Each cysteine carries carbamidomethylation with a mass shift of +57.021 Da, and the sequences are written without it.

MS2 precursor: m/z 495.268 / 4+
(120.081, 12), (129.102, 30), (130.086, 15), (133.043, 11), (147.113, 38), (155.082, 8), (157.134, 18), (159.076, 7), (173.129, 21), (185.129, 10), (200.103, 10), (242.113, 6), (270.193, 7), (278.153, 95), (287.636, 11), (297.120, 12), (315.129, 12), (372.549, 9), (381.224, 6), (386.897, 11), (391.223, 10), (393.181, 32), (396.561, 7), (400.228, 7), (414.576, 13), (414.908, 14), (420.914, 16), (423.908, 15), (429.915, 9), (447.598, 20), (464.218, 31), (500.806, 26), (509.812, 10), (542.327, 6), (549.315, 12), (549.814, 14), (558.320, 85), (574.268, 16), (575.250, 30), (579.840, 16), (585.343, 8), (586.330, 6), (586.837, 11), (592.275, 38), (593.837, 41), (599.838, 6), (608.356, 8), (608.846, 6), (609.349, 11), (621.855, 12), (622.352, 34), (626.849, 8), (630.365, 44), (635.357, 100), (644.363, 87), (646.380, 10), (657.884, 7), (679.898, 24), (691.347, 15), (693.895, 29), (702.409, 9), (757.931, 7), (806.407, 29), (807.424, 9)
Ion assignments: b11-H2O++ = 635.357, y2 = 278.153, b11++ = 644.363, b9++ = 558.320, b10++ = 593.837, y5 = 592.275, y1 = 147.113, y3 = 393.181, y4 = 464.218, y1-H2O = 129.102, y5-NH3 = 575.250, b12++ = 693.895, b8++ = 500.806, y5-H2O = 574.268, y1-NH3 = 130.086, y6 = 691.347, b9-H2O++ M+1 = 549.814, int QAD = 315.129, b9-H2O++ = 549.315, Imm-F = 120.081, y5-H2O++ = 287.636, int QA = 200.103, b9+++ = 372.549, b11+++ = 429.915, b13++ = 757.931, b2 = 270.193
Suggested sequence: RLIGRKFEDATVQADMK - 99%
Modified residues: none; Formula: C85H144N26O26S; Calculated mass: 1977.0466 Da; Matched intensity: 63%; Backbone bonds with an ion: 10 of 16; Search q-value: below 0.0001

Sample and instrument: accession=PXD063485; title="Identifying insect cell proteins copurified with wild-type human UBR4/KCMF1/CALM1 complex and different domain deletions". In terms of species, the sample is from Trichoplusia ni. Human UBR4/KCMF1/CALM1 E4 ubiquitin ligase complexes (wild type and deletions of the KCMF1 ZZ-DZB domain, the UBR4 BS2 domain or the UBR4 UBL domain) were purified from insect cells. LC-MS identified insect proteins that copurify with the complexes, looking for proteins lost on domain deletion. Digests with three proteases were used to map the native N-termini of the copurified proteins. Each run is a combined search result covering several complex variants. Sample conditions: strain: High Five cells; material: purified recombinant human UBR4/KCMF1/CALM1 complex with copurified insect proteins; extract: HisTrap affinity and size-exclusion purification. The digest was prepared with trypsin. For these measurements the instrument was Orbitrap Exploris 480 and fragmentation was done by HCD.